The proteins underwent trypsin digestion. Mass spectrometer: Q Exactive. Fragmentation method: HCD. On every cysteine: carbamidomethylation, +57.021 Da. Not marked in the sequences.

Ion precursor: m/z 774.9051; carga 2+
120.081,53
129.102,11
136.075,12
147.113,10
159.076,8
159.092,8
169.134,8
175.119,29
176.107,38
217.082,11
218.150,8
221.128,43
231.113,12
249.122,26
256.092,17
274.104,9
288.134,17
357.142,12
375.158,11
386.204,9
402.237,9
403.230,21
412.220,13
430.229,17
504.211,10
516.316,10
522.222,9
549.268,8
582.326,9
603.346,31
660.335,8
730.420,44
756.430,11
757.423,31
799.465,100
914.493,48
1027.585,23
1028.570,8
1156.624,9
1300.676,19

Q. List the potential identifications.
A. FTGSEIDPVSLNAAK
P(correct): 0.90
Alternatives: none

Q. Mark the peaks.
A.
  147.113 y1
  218.150 y2
  403.230 y4
  516.316 y5
  603.346 y6
  799.465 y8
  914.493 y9
  1027.585 y10
  1156.624 y11
  1300.676 y13
  249.122 b2
  522.222 b5
  129.102 y1-H2O
  386.204 y4-NH3
  231.113 b2-H2O
  288.134 b3-H2O
  504.211 b5-H2O
  221.128 a2
  159.076 int TG
  217.082 int SE
  256.092 int GSE-H2O
  274.104 int GSE
  582.326 int PVSLNA
  120.081 immonium F

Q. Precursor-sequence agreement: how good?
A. The m/z should be 774.8988 in theory, so the error is +8.1 ppm.

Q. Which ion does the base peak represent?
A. It is y8 at m/z 799.465: the last 8 residues (PVSLNAAK), charge 1+.